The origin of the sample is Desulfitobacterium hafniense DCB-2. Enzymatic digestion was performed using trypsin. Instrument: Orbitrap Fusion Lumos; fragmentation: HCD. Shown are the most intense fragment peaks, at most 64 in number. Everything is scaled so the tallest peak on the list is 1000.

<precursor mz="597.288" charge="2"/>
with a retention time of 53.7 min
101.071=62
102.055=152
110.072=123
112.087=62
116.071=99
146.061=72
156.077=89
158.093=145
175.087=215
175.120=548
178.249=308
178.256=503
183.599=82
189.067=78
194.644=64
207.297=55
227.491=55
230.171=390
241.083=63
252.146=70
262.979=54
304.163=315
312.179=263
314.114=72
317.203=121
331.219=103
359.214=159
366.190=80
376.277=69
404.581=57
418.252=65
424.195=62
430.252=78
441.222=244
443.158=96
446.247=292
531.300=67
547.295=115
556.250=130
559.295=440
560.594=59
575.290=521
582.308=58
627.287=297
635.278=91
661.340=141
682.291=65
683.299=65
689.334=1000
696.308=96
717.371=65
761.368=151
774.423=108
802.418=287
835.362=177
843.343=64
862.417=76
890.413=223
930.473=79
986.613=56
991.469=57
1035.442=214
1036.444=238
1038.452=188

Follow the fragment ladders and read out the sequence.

The precursor at m/z 597.288, charge 2+, has a neutral mass of 1192.561 Da.

For the y series, read from the C-terminus and start from water plus a proton (19.018):
y1 175.120: +156.102 = R
y2 304.163: +129.043 = E
y? 635.278: +331.115 = a gap of unknown composition
y? 835.362: +200.084 = perhaps A + E (order unknown)
Step from the last y ion to MH+: 358.21 = E with the terminal +229.16

b series from the N-terminal end, starting value H+ (1.007):
b1 359.214: +358.207 = E with the terminal +229.16
b2 430.252: +71.038 = A
b3 559.295: +129.043 = E
b? 761.368: +202.073 = perhaps A + M, or D + S (order unknown)
b? 890.413: +129.045 = E
Subtracting water and the last b ion from MH+: 285.15 = perhaps E + R, or V + W (order unknown)

Combined: [+229.1629]-EAE<202.073>EER. These steps give only the mass of each gap.

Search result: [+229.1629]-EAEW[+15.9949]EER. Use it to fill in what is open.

The gap of 202.073 is W[+15.9949], calculated 202.074.
Total: 1192.556 Da calculated, 1192.561 Da from the precursor.

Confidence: good, 90%
Marked peaks:
* 175.120 = y1
* 304.163 = y2
* 635.278 = y4
* 835.362 = y6
* 359.214 = b1
* 430.252 = b2
* 559.295 = b3
* 761.368 = b4
* 890.413 = b5
* 158.093 = y1-17
* 331.219 = a1
* 531.300 = a3
* 862.417 = a5
* 102.055 = immonium E
* 112.087 = immonium R-17
* 230.171 = tag ion